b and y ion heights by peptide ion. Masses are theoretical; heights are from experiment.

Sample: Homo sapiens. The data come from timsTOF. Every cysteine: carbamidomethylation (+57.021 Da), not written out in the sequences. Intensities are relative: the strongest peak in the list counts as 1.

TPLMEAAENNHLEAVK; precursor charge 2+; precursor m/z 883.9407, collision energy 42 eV
312.19 0.87 <b(3)>
443.23 0.91 <b(4)>
572.27 0.59 <b(5)>
643.31 0.48 <b(6)>
696.40 0.35 <y(6)>
714.35 0.64 <b(7)>
810.45 0.44 <y(7)>
843.39 1.00 <b(8)>
924.49 0.78 <y(8)>
1053.53 0.40 <y(9)>
1124.57 0.47 <y(10)>
1195.61 0.54 <y(11)>
1208.54 0.36 <b(11)>
1321.62 0.36 <b(12)>
1324.65 0.96 <y(12)>
1568.77 0.41 <y(14)>

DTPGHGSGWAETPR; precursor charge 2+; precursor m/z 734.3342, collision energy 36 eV
272.17 0.59 <y(2)>
371.16 0.51 <b(4)>
373.22 0.44 <y(3)>
502.26 0.35 <y(4)>
508.22 0.65 <b(5)>
565.24 0.30 <b(6)>
573.30 0.46 <y(5)>
652.27 0.50 <b(7)>
759.38 0.25 <y(6)>
816.40 0.49 <y(7)>
895.37 0.32 <b(9)>
903.43 0.77 <y(8)>
960.45 1.00 <y(9)>
1095.45 0.17 <b(11)>
1097.51 0.51 <y(10)>
1154.53 0.20 <y(11)>
1196.50 0.27 <b(12)>
1251.59 0.28 <y(12)>
1293.55 0.26 <b(13)>

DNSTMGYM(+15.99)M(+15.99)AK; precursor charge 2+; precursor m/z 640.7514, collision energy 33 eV
230.08 0.58 <b(2)>
317.11 0.27 <b(3)>
365.19 0.19 <y(3)>
418.16 0.24 <b(4)>
512.22 0.38 <y(4)>
675.28 0.21 <y(5)>
732.31 1.00 <y(6)>
769.28 0.32 <b(7)>
863.35 0.30 <y(7)>
964.39 0.22 <y(8)>
1051.43 0.46 <y(9)>

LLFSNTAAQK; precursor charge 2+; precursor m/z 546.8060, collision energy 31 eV
227.18 0.19 <b(2)>
275.17 0.26 <y(2)>
346.21 0.19 <y(3)>
417.25 0.15 <y(4)>
518.29 0.28 <y(5)>
632.34 0.21 <y(6)>
676.37 0.10 <b(6)>
719.37 0.58 <y(7)>
818.44 0.19 <b(8)>
866.44 1.00 <y(8)>
979.52 0.15 <y(9)>

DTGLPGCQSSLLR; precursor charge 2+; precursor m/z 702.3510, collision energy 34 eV
274.10 1.00 <b(3)>
387.19 0.57 <b(4)>
401.29 0.83 <y(3)>
484.24 0.45 <b(5)>
575.35 0.43 <y(5)>
703.41 0.78 <y(6)>
920.46 0.37 <y(8)>
1017.51 0.70 <y(9)>
1187.62 0.33 <y(11)>

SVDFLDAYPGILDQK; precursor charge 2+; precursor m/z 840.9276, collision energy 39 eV
302.13 0.28 <b(3)>
390.20 0.16 <y(3)>
449.20 0.22 <b(4)>
503.28 0.52 <y(4)>
562.29 0.16 <b(5)>
616.37 0.14 <y(5)>
673.39 0.17 <y(6)>
677.31 0.16 <b(6)>
748.35 0.23 <b(7)>
770.44 1.00 <y(7)>
911.41 0.29 <b(8)>
933.50 0.38 <y(8)>
1004.54 0.11 <y(9)>
1065.49 0.23 <b(10)>
1119.57 0.35 <y(10)>
1178.57 0.22 <b(11)>
1232.65 0.12 <y(11)>
1494.75 0.11 <y(13)>

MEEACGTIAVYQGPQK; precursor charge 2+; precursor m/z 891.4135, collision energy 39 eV
390.13 0.71 <b(3)>
429.25 0.86 <y(4)>
461.17 0.79 <b(4)>
557.30 0.79 <y(5)>
621.20 0.46 <b(5)>
678.22 0.40 <b(6)>
720.37 1.00 <y(6)>
779.27 0.84 <b(7)>
819.44 0.62 <y(7)>
890.47 0.88 <y(8)>
892.35 0.79 <b(8)>
963.39 0.32 <b(9)>
1003.56 0.38 <y(9)>
1062.46 0.43 <b(10)>
1104.60 0.49 <y(10)>
1161.63 0.54 <y(11)>
1321.66 0.46 <y(12)>
1353.58 0.88 <b(12)>
1392.69 0.54 <y(13)>
1521.74 0.26 <y(14)>

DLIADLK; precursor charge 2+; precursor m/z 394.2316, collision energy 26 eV
260.20 0.23 <y(2)>
375.22 0.09 <y(3)>
413.24 0.18 <b(4)>
446.26 0.53 <y(4)>
559.34 1.00 <y(5)>
672.43 0.09 <y(6)>

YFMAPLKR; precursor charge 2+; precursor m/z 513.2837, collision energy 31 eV
311.14 0.78 <b(2)>
442.18 0.18 <b(3)>
513.35 1.00 <y(4)>
584.39 0.50 <y(5)>
715.43 0.52 <y(6)>
862.50 0.27 <y(7)>

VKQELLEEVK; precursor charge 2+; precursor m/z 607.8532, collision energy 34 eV
228.17 0.40 <b(2)>
356.23 0.29 <b(3)>
375.22 0.39 <y(3)>
485.27 0.69 <b(4)>
504.27 0.23 <y(4)>
598.36 0.44 <b(5)>
617.35 0.30 <y(5)>
711.44 0.25 <b(6)>
730.43 0.23 <y(6)>
859.48 0.23 <y(7)>
969.53 0.39 <b(8)>
987.54 1.00 <y(8)>
1068.59 0.33 <b(9)>
1115.63 0.29 <y(9)>